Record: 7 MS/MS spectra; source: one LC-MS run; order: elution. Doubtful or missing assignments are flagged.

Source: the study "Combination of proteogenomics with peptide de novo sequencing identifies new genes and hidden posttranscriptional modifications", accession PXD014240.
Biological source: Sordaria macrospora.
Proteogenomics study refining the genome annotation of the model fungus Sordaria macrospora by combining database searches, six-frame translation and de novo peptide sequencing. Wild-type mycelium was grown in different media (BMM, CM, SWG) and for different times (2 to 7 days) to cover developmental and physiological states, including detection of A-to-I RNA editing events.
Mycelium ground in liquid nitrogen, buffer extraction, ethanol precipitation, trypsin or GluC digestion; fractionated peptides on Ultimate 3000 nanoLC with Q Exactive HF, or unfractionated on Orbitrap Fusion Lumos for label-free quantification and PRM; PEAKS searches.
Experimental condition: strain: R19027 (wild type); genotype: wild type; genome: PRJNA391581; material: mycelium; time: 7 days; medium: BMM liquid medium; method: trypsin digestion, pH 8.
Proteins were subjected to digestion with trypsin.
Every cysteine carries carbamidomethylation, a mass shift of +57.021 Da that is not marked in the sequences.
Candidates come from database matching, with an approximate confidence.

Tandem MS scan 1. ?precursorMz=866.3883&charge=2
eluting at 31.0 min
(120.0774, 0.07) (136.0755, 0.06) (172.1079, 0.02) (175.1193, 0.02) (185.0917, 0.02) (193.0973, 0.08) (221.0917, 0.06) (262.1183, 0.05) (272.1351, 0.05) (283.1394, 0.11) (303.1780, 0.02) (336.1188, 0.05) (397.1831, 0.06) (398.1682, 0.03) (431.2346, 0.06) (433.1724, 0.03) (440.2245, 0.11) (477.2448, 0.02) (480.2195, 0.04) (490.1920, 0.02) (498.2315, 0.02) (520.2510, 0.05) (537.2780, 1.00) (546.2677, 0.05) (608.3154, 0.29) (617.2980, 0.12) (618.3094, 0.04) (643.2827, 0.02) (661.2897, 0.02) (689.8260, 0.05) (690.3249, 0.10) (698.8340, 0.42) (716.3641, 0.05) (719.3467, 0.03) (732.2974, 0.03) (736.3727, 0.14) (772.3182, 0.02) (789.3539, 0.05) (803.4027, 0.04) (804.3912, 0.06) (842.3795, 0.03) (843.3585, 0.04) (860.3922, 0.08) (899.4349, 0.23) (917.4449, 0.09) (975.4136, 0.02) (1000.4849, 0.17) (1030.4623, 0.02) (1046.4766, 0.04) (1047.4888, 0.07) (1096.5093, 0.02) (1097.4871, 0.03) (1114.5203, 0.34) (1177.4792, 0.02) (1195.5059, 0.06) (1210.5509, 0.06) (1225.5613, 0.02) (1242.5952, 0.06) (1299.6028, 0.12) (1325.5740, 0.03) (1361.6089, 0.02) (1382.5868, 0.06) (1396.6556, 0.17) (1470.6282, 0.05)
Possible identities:
1. GYDPGQNTYQAPPAD[Dehydrated]R	0.90
Modifications: dehydration on D15
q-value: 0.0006
Measured neutral mass: 1730.762 Da
Ion assignments: 136.0755 (imm. Y), 175.1193 (y1), 193.0973 (a2), 221.0917 (b2), 272.1351 (y2), 283.1394 (internal PGQ), 336.1188 (b3), 397.1831 (internal PGQN), 398.1682 (internal DPGQ), 433.1724 (b4), 440.2245 (y4), 490.1920 (b5), 498.2315 (internal PGQNT), 520.2510 (y5-NH3), 537.2780 (y5), 608.3154 (y6), 661.2897 (internal PGQNTY), 689.8260 (y13-H2O^2+), 690.3249 (y13-NH3^2+), 698.8340 (y13^2+), 719.3467 (y7-NH3), 732.2974 (b7), 736.3727 (y7), 899.4349 (y8), 1000.4849 (y9), 1096.5093 (y10-H2O), 1114.5203 (y10), 1177.4792 (b11-H2O), 1195.5059 (b11), 1225.5613 (y11-NH3), 1242.5952 (y11), 1299.6028 (y12), 1396.6556 (y13)

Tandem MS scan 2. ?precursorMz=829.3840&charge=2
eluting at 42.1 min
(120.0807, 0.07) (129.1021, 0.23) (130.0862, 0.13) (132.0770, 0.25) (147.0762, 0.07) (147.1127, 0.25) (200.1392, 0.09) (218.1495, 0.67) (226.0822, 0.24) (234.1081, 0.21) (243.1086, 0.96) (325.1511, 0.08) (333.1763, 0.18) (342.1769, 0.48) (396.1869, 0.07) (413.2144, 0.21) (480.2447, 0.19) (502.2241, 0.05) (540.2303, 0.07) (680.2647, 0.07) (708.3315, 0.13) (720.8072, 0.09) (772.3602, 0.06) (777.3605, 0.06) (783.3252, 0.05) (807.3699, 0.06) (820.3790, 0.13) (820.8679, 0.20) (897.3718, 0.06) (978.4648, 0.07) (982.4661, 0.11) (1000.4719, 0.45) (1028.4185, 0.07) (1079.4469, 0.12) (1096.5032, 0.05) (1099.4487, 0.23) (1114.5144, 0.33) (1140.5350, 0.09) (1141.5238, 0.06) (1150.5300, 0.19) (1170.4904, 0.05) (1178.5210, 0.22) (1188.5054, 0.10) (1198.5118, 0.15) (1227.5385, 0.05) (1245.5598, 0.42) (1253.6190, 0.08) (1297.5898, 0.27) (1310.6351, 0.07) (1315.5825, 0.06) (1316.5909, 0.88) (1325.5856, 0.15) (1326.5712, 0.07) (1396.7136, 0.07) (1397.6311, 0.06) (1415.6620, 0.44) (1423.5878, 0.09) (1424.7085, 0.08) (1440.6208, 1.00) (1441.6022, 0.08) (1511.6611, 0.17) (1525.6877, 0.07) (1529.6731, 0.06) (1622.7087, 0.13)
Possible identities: no peptide assigned
Measured neutral mass: 1656.753 Da

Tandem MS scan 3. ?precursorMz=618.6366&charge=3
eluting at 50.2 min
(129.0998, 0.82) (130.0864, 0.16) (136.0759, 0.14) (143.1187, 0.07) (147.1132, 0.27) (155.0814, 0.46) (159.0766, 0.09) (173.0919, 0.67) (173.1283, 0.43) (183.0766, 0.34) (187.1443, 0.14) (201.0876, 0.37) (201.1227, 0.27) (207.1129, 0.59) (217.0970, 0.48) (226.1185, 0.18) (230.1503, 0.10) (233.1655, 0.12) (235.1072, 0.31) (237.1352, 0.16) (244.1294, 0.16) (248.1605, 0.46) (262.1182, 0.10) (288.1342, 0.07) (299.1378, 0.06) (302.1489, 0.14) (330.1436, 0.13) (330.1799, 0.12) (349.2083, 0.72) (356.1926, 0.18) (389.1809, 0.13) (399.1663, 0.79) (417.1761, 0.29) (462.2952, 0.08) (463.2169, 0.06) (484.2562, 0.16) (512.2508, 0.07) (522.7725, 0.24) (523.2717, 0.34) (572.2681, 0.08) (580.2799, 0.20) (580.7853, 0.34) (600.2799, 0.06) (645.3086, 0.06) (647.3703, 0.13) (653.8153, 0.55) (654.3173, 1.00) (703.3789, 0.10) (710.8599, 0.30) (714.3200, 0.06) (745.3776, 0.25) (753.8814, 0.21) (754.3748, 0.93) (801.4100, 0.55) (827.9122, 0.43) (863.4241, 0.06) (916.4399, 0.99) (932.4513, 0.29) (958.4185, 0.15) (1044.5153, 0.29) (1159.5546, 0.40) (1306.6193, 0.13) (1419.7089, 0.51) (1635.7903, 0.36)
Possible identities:
1. EAFSLFDKDGD[Dehydrated]GQITTK	0.85
Modifications: dehydration on D11
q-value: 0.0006
Measured neutral mass: 1852.888 Da
Ion assignments: 130.0864 (y1-NH3), 147.1132 (y1), 173.0919 (a2), 173.1283 (internal SL-CO), 183.0766 (b2-H2O), 201.0876 (b2), 201.1227 (internal SL), 207.1129 (internal FS-CO), 217.0970 (internal FS-H2O), 230.1503 (y2-H2O), 235.1072 (internal FS), 244.1294 (internal DK), 248.1605 (y2), 330.1436 (b3-H2O), 349.2083 (y3), 417.1761 (b4-H2O), 462.2952 (y4), 463.2169 (internal SLFD), 522.7725 (y10^2+), 580.2799 (y11^2+), 645.3086 (y12-NH3^2+), 647.3703 (y6), 653.8153 (y12^2+), 753.8814 (y14^2+), 801.4100 (y8), 916.4399 (y9), 1044.5153 (y10), 1159.5546 (y11), 1306.6193 (y12), 1419.7089 (y13), 1635.7903 (y15-H2O)

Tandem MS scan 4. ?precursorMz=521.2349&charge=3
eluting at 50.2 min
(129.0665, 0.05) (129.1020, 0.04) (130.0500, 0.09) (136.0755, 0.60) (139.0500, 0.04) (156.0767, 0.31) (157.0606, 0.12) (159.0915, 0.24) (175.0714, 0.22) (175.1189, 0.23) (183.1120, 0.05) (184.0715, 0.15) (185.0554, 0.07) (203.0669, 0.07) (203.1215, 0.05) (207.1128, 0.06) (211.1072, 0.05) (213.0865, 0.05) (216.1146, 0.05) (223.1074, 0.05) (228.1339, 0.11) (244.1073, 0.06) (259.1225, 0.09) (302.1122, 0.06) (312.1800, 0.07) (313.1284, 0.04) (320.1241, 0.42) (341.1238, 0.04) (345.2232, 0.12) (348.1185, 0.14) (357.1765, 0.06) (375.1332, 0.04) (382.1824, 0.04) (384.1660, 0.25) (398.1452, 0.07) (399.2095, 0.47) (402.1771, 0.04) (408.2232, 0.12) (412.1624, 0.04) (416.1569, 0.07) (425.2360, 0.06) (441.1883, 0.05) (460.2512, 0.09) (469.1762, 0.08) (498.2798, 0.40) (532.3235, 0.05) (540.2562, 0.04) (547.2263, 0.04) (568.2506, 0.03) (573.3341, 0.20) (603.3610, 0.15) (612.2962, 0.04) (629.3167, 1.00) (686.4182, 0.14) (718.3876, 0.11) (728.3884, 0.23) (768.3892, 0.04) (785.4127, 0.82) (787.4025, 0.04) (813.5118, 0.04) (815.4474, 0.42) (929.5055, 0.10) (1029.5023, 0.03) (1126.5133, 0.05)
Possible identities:
1. DSYAD[Dehydrated]GWGVMVSHR	0.75
2. D[Dehydrated]SYADGWGVMVSHR	0.05
Same sequence; the site is what is uncertain.
Measured neutral mass: 1560.683 Da
Ion assignments, taking the likeliest candidate: 136.0755 (imm. Y), 159.0915 (imm. W), 175.0714 (a2), 175.1189 (y1), 185.0554 (b2-H2O), 203.0669 (b2), 216.1146 (internal GW-CO), 244.1073 (internal GW), 312.1800 (y2), 341.1238 (internal D[Dehydrated]GW), 348.1185 (b3-H2O), 382.1824 (y3-NH3), 398.1452 (internal D[Dehydrated]GWG), 399.2095 (y3), 412.1624 (internal AD[Dehydrated]GW), 498.2798 (y4), 612.2962 (y5-NH3), 629.3167 (y5), 728.3884 (y6), 768.3892 (y7-NH3), 785.4127 (y7)

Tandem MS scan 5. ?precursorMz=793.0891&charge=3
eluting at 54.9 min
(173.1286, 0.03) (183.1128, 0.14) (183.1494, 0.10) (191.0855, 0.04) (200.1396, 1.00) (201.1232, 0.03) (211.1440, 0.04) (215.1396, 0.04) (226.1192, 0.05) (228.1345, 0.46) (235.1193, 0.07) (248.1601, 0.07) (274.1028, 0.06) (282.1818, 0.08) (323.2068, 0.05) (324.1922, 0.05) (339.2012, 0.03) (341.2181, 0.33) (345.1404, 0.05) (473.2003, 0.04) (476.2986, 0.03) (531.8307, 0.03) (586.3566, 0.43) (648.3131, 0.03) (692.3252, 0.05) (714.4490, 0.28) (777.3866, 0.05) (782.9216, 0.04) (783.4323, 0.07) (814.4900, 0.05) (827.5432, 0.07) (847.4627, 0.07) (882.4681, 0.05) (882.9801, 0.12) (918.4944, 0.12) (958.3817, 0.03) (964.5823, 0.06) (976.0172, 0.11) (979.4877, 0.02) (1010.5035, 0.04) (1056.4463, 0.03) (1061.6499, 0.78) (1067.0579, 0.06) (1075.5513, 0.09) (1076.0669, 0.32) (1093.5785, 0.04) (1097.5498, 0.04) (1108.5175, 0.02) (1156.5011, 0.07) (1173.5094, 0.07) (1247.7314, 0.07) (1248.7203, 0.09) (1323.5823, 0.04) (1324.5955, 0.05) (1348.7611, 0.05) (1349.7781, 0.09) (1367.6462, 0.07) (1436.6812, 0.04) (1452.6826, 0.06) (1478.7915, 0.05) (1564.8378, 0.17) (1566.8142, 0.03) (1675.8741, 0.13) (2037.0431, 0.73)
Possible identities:
1. NLLSDAAQSETWPHIKPQITK	0.99
Modifications: none
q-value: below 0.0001
Measured neutral mass: 2376.245 Da
Specificity: one end was not made by the enzyme
Ion assignments: 173.1286 (internal LS-CO), 183.1128 (internal LS-H2O), 200.1396 (a2), 201.1232 (internal LS), 215.1396 (internal IT), 226.1192 (internal PQ), 228.1345 (b2), 235.1193 (internal PH), 248.1601 (y2), 274.1028 (internal SDA), 323.2068 (b3-H2O), 324.1922 (b3-NH3), 339.2012 (internal PQI), 341.2181 (b3), 345.1404 (internal QSE), 476.2986 (internal PHIK), 586.3566 (y5), 714.4490 (y6), 782.9216 (y13^2+), 827.5432 (y7), 882.4681 (y15^2+), 964.5823 (y8), 1010.5035 (y18-NH3^2+), 1061.6499 (y9), 1067.0579 (y19-NH3^2+), 1075.5513 (y19^2+), 1247.7314 (y10), 1348.7611 (y11), 1564.8378 (y13), 1675.8741 (y14-NH3), 2037.0431 (y18)

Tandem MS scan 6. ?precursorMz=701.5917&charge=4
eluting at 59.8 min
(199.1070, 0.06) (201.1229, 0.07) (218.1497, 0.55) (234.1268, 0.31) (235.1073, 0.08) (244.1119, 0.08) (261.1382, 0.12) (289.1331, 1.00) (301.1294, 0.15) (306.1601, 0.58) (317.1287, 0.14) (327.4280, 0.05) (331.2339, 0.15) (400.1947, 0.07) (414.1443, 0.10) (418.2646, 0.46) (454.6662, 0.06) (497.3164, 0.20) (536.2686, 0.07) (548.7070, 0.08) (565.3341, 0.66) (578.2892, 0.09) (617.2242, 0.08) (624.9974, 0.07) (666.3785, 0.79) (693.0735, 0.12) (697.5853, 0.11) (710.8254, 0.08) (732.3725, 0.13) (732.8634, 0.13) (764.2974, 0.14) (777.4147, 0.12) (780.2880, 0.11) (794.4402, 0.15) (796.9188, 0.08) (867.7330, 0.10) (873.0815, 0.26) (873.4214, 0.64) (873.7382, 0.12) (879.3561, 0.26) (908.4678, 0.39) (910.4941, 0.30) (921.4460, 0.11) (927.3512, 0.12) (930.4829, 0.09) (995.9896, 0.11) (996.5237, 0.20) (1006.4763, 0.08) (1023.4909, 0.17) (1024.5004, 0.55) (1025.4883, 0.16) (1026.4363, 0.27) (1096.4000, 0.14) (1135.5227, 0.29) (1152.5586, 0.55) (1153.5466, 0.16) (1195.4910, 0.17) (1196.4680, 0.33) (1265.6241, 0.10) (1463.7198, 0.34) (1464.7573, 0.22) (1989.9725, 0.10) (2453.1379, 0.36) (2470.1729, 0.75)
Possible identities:
1. WFDSNYHYVKPTLQDN[Deamidated]QTFSLAK	0.65
2. WFDSNYHYVKPTLQ[Deamidated]DNQTFSLAK	0.25
Same sequence; the site is what is uncertain.
Measured neutral mass: 2802.338 Da
Ion assignments, taking the likeliest candidate: 199.1070 (internal PT), 201.1229 (y2-NH3), 218.1497 (y2), 235.1073 (internal FS), 301.1294 (internal YH), 306.1601 (a2), 331.2339 (y3), 400.1947 (internal HYV), 418.2646 (y4), 548.7070 (b8-NH3^2+), 565.3341 (y5), 666.3785 (y6), 710.8254 (b11-NH3^2+), 732.3725 (y13^2+), 777.4147 (y7-NH3), 794.4402 (y7), 873.0815 (y22^3+), 873.4214 (y22^3+ isotope), 1006.4763 (y9-H2O), 1024.5004 (y9), 1096.4000 (b8-NH3), 1135.5227 (y10-NH3), 1152.5586 (y10), 1195.4910 (b9-NH3), 1265.6241 (y11), 1463.7198 (y13), 2453.1379 (y21-NH3), 2470.1729 (y21)

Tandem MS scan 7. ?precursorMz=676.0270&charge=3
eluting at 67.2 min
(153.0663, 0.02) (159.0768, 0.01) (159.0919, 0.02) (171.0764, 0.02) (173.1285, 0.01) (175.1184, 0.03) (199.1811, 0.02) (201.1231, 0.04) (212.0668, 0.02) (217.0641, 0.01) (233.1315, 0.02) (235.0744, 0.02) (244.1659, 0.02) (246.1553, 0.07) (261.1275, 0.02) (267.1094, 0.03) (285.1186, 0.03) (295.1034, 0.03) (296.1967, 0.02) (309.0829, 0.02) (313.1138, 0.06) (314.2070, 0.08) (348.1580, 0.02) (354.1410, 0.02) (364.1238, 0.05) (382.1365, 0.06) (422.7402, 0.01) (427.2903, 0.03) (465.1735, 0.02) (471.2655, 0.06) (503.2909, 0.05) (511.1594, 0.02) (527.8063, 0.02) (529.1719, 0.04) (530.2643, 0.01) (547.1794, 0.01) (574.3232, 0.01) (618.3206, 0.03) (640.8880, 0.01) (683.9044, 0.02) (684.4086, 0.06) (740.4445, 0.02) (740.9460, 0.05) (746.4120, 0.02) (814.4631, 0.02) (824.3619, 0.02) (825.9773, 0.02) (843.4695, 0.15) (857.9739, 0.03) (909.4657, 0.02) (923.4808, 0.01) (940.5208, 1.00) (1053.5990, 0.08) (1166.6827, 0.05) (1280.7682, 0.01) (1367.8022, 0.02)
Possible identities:
1. GN[Ammonia-loss]GTSM[Oxidation]ISLIIPPKDQISR	0.70
Measured neutral mass: 2025.059 Da
Ion assignments: 159.0768 (internal GT), 173.1285 (internal IS-CO), 175.1184 (y1), 201.1231 (internal IS), 212.0668 (b3), 217.0641 (internal SM[Oxidation]-H2O), 233.1315 (internal M[Oxidation]I-CO), 235.0744 (internal SM[Oxidation]), 261.1275 (internal M[Oxidation]I), 285.1186 (a4), 295.1034 (b4-H2O), 296.1967 (internal ISL-H2O), 313.1138 (b4), 314.2070 (internal ISL), 348.1580 (internal SM[Oxidation]I), 382.1365 (b5-H2O), 427.2903 (internal ISLI), 503.2909 (y4), 529.1719 (b6-H2O), 547.1794 (b6), 618.3206 (y5), 683.9044 (y12^2+), 740.4445 (y13^2+), 746.4120 (y6), 843.4695 (y7), 909.4657 (b10-CH4SO), 923.4808 (y8-NH3), 940.5208 (y8), 1053.5990 (y9), 1166.6827 (y10)